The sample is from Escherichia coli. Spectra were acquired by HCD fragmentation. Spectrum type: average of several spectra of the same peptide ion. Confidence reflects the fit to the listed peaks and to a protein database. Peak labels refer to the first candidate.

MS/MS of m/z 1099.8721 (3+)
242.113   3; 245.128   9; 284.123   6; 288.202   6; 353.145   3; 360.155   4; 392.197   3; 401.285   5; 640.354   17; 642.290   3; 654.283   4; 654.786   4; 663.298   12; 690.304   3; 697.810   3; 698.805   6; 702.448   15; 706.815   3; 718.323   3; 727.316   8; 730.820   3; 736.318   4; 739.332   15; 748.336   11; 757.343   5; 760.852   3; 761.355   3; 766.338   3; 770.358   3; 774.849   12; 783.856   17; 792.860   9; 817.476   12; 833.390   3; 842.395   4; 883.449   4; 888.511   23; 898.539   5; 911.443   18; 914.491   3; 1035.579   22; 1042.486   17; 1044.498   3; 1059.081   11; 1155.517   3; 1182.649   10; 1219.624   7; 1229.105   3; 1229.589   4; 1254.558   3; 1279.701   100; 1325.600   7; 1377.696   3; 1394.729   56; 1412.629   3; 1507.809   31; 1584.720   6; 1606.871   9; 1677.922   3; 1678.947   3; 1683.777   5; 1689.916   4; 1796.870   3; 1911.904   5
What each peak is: 288.202 [y(2) +IR], 401.285 [y(3) +I], 702.448 [y(6) +STL], 817.476 [y(7) +D], 888.511 [y(8) +A], 1035.579 [y(9) +F], 1182.649 [y(10) +F], 1279.701 [y(11) +P], 640.354 [y(11)^2], 1394.729 [y(12) +D], 1507.809 [y(13) +I], 1606.871 [y(14) +V], 1677.922 [y(15) +A], 1377.696 [y(25)^2], 245.128 [int(LM)], 284.123 [int(PDA)], 360.155 [int(DPF)], 392.197 [int(PFF)], 1678.947 [y(15) 13C]
Leading candidate: GINES[Carbamyl]DM[Oxidation]VLMPDASTAVIDPFFADSTLIIR - likely, 65%; alternatively GINES[Carbamyl]DMVLM[Oxidation]PDASTAVIDPFFADSTLIIR - long shot, 20%
The site of the modification is ambiguous.
From protein: Glutamine synthetase (glnA, P0A9C5)
Residues: 60-89
Taxon: Escherichia coli